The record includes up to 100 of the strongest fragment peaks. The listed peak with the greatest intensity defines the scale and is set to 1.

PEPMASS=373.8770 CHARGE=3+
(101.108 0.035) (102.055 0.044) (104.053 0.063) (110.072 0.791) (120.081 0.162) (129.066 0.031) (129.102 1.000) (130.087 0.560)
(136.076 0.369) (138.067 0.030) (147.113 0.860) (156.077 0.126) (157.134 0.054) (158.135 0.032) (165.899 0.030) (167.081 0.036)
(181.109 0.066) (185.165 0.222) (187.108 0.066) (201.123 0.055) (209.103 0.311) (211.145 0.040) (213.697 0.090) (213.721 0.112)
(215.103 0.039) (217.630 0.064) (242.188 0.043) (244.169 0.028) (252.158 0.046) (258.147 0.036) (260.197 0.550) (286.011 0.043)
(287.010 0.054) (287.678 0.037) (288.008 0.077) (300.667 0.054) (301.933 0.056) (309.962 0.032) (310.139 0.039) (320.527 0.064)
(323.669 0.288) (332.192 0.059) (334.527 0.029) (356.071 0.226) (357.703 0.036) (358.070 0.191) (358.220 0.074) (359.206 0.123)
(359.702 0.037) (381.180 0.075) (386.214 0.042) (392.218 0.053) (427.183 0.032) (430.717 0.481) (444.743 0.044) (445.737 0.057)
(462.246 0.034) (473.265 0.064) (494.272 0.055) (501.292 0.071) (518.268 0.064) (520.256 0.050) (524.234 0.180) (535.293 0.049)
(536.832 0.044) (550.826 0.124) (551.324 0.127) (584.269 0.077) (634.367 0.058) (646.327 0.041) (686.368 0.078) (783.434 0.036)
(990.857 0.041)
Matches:
1. HAKPPDVDLK 99%
Formula: C50H82N14O15
Calculated monoisotopic mass: 1118.6084 Da
Matched intensity: 59%
Backbone bonds with an ion: 6 of 9
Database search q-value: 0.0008
Protein: Calmegin (Clgn, P52194)
Residues: 209-218
Taxon: Mus musculus
Precursor neutral mass: 1118.609 Da
Fragment annotation:
immonium K 101.108
immonium H 110.072
y(1)-H2O 129.102
y(1)-NH3 130.087
y(1) 147.113
a(2) 181.109
int DV-CO 187.108
b(2) 209.103
int DV 215.103
b(4)++ 217.630
y(2)-H2O 242.188
y(2) 260.197
int PPD 310.139
b(6)++ 323.669
y(7)++ 392.218
int PDVD 427.183
b(8)++ 430.717
int PPDVD 524.234
b(6) 646.327
y(6) 686.368
y(7) 783.434

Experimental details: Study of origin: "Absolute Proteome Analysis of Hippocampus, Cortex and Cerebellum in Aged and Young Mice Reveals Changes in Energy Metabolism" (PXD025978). Species of origin: Mus musculus. Conditions of this sample: strain: C57BL/10J; extract: SDS lysate, MED FASP LysC and trypsin digest. Proteins were subjected to digestion with trypsin. Instrument and fragmentation method: Q Exactive HF, HCD.